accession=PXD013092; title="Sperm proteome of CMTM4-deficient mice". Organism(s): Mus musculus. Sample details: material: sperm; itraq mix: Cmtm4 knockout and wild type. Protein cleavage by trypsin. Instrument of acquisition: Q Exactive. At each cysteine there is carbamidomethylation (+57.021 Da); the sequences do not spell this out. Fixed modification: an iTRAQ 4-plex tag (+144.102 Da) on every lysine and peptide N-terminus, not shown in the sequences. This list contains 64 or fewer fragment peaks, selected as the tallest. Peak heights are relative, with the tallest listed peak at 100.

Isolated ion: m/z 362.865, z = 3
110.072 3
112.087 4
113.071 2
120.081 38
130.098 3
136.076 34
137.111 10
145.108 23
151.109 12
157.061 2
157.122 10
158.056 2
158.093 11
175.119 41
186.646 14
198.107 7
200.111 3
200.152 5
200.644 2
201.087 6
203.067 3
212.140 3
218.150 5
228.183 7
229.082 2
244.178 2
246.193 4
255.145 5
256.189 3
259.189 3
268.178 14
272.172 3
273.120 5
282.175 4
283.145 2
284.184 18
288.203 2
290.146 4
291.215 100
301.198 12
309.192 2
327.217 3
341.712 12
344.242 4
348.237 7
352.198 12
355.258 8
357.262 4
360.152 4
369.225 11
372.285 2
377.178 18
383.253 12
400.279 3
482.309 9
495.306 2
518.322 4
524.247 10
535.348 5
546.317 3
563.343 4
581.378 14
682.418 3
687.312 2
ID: RVYFSDR (0.99)
Modifications: only the fixed ones; Calculated monoisotopic mass: 1085.5740 Da; Explained intensity: 41%; Bond coverage: 6 of 6; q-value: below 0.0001; Protein: Cilia- and flagella-associated protein 20 (Cfap20, Q8BTU1); Observed mass: 1085.573 Da
Fragment assignments: y1 = 175.119 | F immonium = 120.081 | Y immonium = 136.076 | whole tag = 145.108 | y3 = 377.178 | b2-NH3 = 383.253 | b1++ = 151.109 | y1-NH3 = 158.093 | y4 = 524.247 | y2-NH3 = 273.120 | a3 = 535.348 | y2 = 290.146 | b3++ = 282.175 | R-NH3 immonium = 112.087 | b3 = 563.343 | y3-NH3 = 360.152 | b3-NH3 = 546.317 | b2 = 400.279 | b2++ = 200.644 | a2 = 372.285 | y5 = 687.312